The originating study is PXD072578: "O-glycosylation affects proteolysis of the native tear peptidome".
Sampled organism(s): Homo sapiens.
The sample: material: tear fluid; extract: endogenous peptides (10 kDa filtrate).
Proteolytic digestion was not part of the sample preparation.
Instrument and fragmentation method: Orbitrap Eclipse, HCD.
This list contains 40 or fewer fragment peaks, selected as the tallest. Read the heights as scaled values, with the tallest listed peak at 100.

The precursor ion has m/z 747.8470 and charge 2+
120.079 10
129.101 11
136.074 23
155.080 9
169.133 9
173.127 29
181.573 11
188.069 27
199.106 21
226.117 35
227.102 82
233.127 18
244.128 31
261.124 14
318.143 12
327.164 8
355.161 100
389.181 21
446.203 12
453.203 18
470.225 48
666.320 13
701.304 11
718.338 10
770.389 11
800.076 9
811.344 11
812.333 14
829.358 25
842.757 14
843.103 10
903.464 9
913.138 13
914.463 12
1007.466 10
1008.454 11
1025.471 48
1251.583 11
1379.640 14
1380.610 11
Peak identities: 244.128 is y2 +QP; 470.225 is y4 +PE; 701.304 is b6; 829.358 is b7 +Q; 1025.471 is b9 +PV; 1251.583 is b11 +PE; 1379.640 is b12 +Q; 227.102 is y2-NH3; 355.161 is y3-H2O; 453.203 is y4-NH3; 811.344 is b7-H2O; 812.333 is b7-NH3; 1007.466 is b9-H2O; 1008.454 is b9-NH3; 261.124 is internal-PY; 136.074 is Y immonium
Suggested sequence: YGYGPYQPVPEQP
Reliability: fairly high, 90%
Runners-up: n/a
Modifications: none | Monoisotopic mass: 1493.6827 Da | Precursor mass error: -2.2 ppm | Share of listed intensity explained: 58% | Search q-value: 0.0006 | Protein match: Statherin (STATH, P02808) | Protein positions: 35-47 | Observed mass: 1493.679 Da